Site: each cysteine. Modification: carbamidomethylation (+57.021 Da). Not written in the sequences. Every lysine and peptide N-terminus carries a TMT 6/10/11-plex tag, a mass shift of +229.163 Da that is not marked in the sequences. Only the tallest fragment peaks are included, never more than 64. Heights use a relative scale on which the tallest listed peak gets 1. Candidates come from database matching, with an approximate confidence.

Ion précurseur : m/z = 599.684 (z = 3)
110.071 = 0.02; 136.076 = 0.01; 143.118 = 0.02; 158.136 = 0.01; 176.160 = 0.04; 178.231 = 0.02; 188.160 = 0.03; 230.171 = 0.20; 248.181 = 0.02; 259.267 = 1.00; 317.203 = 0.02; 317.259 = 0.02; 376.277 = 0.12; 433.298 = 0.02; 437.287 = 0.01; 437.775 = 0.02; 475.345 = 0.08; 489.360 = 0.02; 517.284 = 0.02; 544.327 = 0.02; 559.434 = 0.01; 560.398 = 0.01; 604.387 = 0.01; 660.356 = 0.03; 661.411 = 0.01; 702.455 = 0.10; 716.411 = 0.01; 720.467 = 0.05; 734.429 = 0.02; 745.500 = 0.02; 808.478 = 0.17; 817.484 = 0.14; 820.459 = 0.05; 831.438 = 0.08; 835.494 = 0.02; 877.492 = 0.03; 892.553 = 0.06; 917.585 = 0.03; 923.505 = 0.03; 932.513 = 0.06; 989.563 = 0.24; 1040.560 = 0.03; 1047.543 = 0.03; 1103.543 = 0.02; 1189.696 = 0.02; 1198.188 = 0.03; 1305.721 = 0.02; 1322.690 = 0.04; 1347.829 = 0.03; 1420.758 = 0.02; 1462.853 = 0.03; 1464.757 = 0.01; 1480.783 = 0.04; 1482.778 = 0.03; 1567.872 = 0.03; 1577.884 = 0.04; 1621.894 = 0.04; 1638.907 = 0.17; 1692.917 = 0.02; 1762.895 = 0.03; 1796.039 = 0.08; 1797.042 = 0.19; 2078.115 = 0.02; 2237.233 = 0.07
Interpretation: SAEKDGFEVK
ID confidence: 0.99
Could also be: none
PTMs: only the fixed ones
Elemental formula: C72[13C]12H136N15[15N]3O24
Monoisotopic mass: 1796.0288 Da
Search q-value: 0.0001
Protein's organism: Bacillus subtilis
Observed mass: 1796.030 Da
Order not shown by the fragments: A2-E3, G6-F7
Annotated peaks: {"989.563": "b5+", "230.171": "cleaved tag", "1797.042": "p+", "808.478": "y5+", "376.277": "y1+", "475.345": "y2+", "923.505": "y6+", "317.203": "b1+", "734.429": "y4-NH3+", "437.775": "b4++", "517.284": "b3+", "604.387": "y3+"}

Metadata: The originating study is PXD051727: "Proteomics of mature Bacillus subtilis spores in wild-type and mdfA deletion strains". Origin (species): Bacillus subtilis PY79. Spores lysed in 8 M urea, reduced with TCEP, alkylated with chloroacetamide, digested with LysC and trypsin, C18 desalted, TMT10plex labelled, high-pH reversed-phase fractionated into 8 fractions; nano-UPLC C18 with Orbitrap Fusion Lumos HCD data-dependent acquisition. Conditions of this sample: strain: PY79; material: mature spores; extract: high pH reversed-phase peptide fraction; fraction: 3. enzyme=trypsin.